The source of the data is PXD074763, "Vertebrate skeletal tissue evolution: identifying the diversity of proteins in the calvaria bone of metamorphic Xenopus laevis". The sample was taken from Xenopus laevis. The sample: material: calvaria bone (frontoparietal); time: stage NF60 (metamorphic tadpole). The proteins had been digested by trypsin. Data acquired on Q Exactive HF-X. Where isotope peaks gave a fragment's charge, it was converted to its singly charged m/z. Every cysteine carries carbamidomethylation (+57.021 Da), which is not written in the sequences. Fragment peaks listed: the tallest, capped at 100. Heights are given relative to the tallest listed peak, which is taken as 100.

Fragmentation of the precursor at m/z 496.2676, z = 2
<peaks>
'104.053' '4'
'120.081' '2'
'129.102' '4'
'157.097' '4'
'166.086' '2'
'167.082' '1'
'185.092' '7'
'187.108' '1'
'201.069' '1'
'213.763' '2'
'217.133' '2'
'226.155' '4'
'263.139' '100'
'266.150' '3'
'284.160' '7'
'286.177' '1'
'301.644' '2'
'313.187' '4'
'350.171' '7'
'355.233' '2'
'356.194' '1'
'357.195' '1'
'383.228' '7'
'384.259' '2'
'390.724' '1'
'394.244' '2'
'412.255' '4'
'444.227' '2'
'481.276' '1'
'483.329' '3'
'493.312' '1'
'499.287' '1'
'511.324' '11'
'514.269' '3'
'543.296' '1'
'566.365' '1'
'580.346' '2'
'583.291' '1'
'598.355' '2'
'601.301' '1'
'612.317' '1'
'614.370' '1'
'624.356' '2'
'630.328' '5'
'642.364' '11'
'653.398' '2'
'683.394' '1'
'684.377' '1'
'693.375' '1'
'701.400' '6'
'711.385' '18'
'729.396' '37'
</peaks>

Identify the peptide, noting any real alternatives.
KPSVVMSPF
Confidence in the match: 99%

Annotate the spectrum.
104.053 imm M
120.081 imm F
157.097 PS-CO internal
166.086 y1
167.082 PS-H2O internal
185.092 PS internal
187.108 SV internal
226.155 b2
263.139 y2
266.150 PSV-H2O internal
284.160 PSV internal
286.177 SVV internal
313.187 b3
350.171 y3
356.194 b7-H2O++
383.228 PSVV internal
384.259 a4
394.244 b4-H2O
412.255 b4
483.329 a5
493.312 b5-H2O
511.324 b5
514.269 PSVVM internal
601.301 PSVVMS internal
614.370 a6
624.356 b6-H2O
642.364 b6
701.400 a7
711.385 b7-H2O
729.396 b7

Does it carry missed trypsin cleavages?
Missed cleavages: none.

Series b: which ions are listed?
b2, b3, b4, b5, b6 and b7.

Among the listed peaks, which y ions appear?
y1, y2 and y3.

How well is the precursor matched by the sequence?
Calculated m/z 496.2677 implies an error of -0.2 ppm.